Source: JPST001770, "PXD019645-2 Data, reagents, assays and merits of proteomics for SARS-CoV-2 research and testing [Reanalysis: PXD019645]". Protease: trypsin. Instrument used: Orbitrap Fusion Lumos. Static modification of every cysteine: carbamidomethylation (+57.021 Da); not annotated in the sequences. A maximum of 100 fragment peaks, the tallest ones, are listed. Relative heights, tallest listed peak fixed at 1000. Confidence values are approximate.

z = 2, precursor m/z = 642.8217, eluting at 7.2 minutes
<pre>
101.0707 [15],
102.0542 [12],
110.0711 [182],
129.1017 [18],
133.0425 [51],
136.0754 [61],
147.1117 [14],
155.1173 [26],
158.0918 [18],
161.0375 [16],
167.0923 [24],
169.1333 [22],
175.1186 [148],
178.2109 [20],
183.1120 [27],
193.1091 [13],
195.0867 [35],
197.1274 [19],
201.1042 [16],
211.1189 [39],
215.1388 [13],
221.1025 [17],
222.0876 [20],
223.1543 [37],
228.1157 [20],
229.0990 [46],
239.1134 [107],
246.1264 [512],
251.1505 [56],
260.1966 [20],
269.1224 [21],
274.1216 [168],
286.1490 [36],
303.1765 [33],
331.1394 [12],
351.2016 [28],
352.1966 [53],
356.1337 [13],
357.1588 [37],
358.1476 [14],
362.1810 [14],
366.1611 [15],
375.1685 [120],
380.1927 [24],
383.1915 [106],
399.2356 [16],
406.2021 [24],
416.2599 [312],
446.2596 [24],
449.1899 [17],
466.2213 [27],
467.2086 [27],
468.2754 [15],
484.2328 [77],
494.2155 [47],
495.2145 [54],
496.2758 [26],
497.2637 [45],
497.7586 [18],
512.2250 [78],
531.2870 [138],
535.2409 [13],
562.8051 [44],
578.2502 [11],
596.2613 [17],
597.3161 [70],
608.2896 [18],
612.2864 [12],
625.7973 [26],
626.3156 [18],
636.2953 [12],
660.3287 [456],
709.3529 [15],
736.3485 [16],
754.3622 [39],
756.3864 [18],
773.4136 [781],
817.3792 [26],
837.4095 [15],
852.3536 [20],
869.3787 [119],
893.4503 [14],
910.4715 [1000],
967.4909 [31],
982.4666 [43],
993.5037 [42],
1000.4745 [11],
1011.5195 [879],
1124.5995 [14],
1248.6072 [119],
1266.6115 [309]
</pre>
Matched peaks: 175.1186 = y1 +R, 303.1765 = y2 +Q, 416.2599 = y3 +L, 531.2870 = y4 +D, 660.3287 = y5 +E, 773.4136 = y6 +L, 910.4715 = y7 +H, 1011.5195 = y8 +T, 1124.5995 = y9 +L, 562.8051 = y9²⁺, 274.1216 = b2 +CL, 375.1685 = b3 +T, 512.2250 = b4 +H, 869.3787 = b7 +LED, 982.4666 = b8 +L, 158.0918 = y1-NH3, 286.1490 = y2-NH3, 399.2356 = y3-NH3, 756.3864 = y6-NH3, 893.4503 = y7-NH3, 993.5037 = y8-H2O, 357.1588 = b3-H2O, 494.2155 = b4-H2O, 736.3485 = b6-H2O, 133.0425 = a1, 246.1264 = a2, 484.2328 = a4, 197.1274 = internal LT-H2O, 211.1189 = internal TH-CO, 215.1388 = internal LT, 221.1025 = internal TH-H2O, 223.1543 = internal HL-CO, 239.1134 = internal TH, 251.1505 = internal HL, 352.1966 = internal LTH, 362.1810 = internal HLE-H2O, 380.1927 = internal HLE, 495.2145 = internal HLED, 101.0707 = Q immonium, 102.0542 = E immonium, 110.0711 = H immonium
Rank 1: CLTHLEDLQR (prob. 99%)
Molecular formula: C53H89N17O18S; Mass error: -0.3 ppm; Explained intensity: 78%; Bond coverage: 9 of 9; Observed mass: 1283.629 Da; Order not fixed by the main ion series: none